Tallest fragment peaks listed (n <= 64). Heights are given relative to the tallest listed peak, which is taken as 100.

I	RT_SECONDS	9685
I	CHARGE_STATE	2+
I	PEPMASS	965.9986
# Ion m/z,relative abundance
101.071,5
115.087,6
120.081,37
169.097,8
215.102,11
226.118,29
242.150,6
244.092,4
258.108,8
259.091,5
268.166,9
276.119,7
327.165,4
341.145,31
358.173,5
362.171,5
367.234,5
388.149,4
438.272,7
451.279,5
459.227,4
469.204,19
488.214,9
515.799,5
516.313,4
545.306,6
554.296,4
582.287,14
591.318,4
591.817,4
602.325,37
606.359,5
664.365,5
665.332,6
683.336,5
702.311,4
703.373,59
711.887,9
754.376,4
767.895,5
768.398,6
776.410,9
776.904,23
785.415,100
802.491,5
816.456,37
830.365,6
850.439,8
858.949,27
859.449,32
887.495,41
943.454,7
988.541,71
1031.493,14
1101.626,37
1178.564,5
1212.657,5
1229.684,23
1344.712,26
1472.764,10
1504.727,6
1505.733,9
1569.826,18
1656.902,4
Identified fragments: 101.071 is imm(Q) | 120.081 is imm(F) | 215.102 is b2 | 226.118 is internal PQ | 242.150 is internal QL | 244.092 is internal QD | 258.108 is y2-H2O | 259.091 is y2-NH3 | 276.119 is y2 | 341.145 is internal PQD | 362.171 is b3 | 459.227 is b4 | 469.204 is internal PQDQ | 488.214 is internal DFPQ | 545.306 is y4 | 582.287 is internal PQDQL | 602.325 is y5 | 683.336 is internal PQDQLT | 702.311 is b6 | 703.373 is y6 | 776.410 is y14-H2O++ | 776.904 is y14-NH3++ | 785.415 is y14++ | 816.456 is y7 | 830.365 is b7 | 850.439 is y15-NH3++ | 858.949 is y15++ | 859.449 is y15++ iso1 | 887.495 is y8 | 943.454 is b8 | 988.541 is y9 | 1101.626 is y10 | 1212.657 is y11-NH3 | 1229.684 is y11 | 1344.712 is y12 | 1472.764 is y13 | 1569.826 is y14
Possible peptides:
1. VDFPQDQLTALTGRIQE [99%]
Calculated monoisotopic mass: 1929.9796 Da | Taxon: Homo sapiens | Observed mass: 1929.983 Da

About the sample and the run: Organism: Homo sapiens. Experimental condition: method: Q Exactive, LC-MS/MS. Fragmentation by HCD.